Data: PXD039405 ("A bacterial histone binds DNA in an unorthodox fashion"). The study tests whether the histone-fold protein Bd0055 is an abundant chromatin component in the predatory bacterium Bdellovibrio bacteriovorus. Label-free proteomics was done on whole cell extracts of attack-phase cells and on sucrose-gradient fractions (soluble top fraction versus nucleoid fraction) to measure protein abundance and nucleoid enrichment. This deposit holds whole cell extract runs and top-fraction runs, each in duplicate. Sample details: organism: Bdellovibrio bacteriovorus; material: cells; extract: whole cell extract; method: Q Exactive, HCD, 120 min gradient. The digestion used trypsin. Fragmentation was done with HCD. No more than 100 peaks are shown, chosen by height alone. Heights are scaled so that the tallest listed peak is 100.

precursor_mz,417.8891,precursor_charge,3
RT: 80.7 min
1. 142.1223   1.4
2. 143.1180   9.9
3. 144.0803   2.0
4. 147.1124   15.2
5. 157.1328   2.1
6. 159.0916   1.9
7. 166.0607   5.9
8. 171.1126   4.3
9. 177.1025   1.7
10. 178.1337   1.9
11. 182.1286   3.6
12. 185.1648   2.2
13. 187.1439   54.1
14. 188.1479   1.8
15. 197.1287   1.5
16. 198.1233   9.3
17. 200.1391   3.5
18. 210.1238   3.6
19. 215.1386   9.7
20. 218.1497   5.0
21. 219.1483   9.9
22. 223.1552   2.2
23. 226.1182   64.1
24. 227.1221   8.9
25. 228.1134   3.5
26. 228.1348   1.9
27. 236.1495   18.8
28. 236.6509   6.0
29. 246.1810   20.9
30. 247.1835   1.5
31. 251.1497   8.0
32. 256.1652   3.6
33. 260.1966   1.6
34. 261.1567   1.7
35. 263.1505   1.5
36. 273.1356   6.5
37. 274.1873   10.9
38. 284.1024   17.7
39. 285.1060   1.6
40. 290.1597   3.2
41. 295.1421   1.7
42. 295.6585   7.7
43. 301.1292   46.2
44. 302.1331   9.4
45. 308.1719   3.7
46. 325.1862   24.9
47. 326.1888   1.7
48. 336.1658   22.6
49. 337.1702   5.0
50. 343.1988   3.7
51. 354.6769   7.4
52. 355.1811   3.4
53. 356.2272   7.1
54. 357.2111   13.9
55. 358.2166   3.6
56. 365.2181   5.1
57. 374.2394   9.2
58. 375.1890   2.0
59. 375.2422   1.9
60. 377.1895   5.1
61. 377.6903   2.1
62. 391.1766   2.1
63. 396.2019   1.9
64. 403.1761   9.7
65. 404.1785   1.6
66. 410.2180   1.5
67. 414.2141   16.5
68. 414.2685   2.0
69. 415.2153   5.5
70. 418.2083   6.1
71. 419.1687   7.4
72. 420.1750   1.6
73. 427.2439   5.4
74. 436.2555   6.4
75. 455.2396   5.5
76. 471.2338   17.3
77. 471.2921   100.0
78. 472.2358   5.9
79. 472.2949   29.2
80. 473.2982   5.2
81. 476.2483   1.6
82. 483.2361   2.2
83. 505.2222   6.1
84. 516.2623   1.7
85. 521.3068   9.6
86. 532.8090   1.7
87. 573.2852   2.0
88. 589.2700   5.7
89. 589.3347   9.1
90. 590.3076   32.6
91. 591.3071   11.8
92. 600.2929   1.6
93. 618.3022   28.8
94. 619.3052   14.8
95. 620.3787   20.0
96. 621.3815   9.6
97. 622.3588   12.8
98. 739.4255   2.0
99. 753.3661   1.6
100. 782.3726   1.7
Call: YHLGFYPQVK (firm, 99%)
Mods: none
Calculated monoisotopic mass: 1250.6448 Da
Share of listed intensity explained: 50%
Backbone bonds with an ion: 8 of 9
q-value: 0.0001
Source protein: DUF3570 domain-containing protein (B9G79_15170, A0A1Z3NBI3)
Protein's organism: Bdellovibrio bacteriovorus
Order taken from the database: Y1-H2
Ions assigned: y1 (147.1124); y2 (246.1810); y3 (374.2394); y4 (471.2921); y4++ (236.1495); b2 (301.1292); b3 (414.2141); b4 (471.2338); b5 (618.3022); y3-H2O (356.2272); y3-NH3 (357.2111); b3-H2O (396.2019); b5-H2O (600.2929); a2 (273.1356); a5 (590.3076); int. HLG (308.1719); int. PQV (325.1862); int. HLGF (455.2396); y4++ isotope (236.6509); y2 isotope (247.1835); b2 isotope (302.1331); int. PQV isotope (326.1888); y3-NH3 isotope (358.2166); y3 isotope (375.2422); b3 isotope (415.2153); b4 isotope (472.2358); y4 isotope (472.2949); y4 2nd isotope (473.2982); a5 isotope (591.3071); b5 isotope (619.3052)